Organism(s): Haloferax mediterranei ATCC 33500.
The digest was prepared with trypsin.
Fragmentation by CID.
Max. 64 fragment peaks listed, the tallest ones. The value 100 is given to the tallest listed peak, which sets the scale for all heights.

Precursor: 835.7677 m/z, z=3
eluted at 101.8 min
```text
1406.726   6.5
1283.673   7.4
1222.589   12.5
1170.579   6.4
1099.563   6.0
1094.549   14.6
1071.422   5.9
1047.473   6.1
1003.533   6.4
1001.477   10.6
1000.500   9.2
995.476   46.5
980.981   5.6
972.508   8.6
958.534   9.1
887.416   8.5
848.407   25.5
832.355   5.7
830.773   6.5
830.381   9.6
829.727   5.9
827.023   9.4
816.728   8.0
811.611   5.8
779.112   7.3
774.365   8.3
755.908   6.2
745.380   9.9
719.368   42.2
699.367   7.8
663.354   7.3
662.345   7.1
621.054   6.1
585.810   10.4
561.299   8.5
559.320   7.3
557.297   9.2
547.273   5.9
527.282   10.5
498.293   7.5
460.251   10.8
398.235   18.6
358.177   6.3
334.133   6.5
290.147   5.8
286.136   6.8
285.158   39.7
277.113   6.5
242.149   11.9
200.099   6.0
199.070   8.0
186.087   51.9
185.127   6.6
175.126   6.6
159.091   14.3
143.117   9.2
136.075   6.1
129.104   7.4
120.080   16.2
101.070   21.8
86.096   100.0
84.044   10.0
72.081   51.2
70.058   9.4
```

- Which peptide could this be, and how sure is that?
  #1 GQVLESSEGIVAIQVFEGTTGIDR [99%]

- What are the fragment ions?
  290.147	y2
460.251	y4
561.299	y5
662.345	y6
719.368	y7
848.407	y8
995.476	y9
1094.549	y10
1222.589	y11
1406.726	y13
186.087	b2
285.158	b3
398.235	b4
527.282	b5
830.381	b8
887.416	b9
1000.500	b10
1099.563	b11
1170.579	b12
1283.673	b13
185.127	internal AI
242.149	internal IQ
72.081	Imm-V
84.044	Imm-E-18
86.096	Imm-L/I
101.070	Imm-Q
120.080	Imm-F

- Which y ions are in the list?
  y2, y4, y5, y6, y7, y8, y9, y10, y11 and y13.

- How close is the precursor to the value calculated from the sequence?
  Calculation gives m/z 835.7659, hence an error of +2.2 ppm.

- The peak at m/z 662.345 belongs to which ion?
  m/z: 662.345 | Ion: y6 | Description: the last 6 residues (TTGIDR), charge 1+

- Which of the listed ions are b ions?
  b2, b3, b4, b5, b8, b9, b10, b11, b12 and b13.